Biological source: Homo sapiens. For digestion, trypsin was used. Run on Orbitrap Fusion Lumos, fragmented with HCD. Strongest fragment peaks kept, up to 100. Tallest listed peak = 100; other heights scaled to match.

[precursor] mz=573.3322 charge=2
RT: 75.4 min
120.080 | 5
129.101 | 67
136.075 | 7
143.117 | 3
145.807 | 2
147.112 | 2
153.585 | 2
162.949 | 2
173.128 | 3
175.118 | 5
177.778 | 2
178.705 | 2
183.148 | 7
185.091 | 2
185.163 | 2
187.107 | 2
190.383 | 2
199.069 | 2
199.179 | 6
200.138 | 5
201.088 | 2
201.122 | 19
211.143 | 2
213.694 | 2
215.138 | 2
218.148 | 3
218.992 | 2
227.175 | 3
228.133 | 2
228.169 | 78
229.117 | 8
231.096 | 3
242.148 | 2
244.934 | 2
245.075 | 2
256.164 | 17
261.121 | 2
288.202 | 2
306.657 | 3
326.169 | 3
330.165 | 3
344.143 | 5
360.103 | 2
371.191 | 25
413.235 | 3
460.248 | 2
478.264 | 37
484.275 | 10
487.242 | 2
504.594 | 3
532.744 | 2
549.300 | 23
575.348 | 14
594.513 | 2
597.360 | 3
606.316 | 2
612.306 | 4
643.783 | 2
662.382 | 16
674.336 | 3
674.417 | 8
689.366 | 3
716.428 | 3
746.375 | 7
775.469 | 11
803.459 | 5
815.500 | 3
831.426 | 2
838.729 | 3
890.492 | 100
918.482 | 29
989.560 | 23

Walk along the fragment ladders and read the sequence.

Neutral precursor mass: 1144.650 Da, from m/z 573.3322 at charge 2+.

The y ladder begins at 19.018 (water plus a proton) and is read from the C-terminus:
y1 147.112: +128.094 = K
y2 218.148: +71.036 = A
y4 478.264: +260.116 = perhaps L/I + M(+15.99), or P + Y (order unknown)
y5 549.300: +71.036 = A
y6 662.382: +113.082 = L/I
y7 775.469: +113.087 = L/I
y8 890.492: +115.023 = D
y9 989.560: +99.068 = V
Last y -> MH+ (whole peptide): 156.10 = V with the terminal +57.02

The b ions, taken from the N-terminus, build up from a proton (1.007):
b2 256.164: +255.157 = perhaps R + V (order unknown)
b3 371.191: +115.027 = D
b4 484.275: +113.084 = L/I
b5 597.360: +113.085 = L/I

So far the sequence reads (cam)-VVDLLA{260.116}AK, with masses in place of the unread parts. Read L as L or I.

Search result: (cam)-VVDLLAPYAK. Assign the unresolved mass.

- PY: calculated 260.116, observed 260.116
Whole peptide: calculated 1144.649 Da, measured 1144.650.

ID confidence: 85%
Fragment matches:
890.492 y8
228.169 a2
129.101 a1
478.264 y4
371.191 b3
549.300 y5
989.560 y9
201.122 y2-NH3
256.164 b2
662.382 y6
775.469 y7
484.275 b4
229.117 int. DL
136.075 imm(Y)
199.179 int. LL-CO
200.138 y2-H2O
218.148 y2
413.235 int. DLLA
597.360 b5
227.175 int. LL
147.112 y1
261.121 int. PY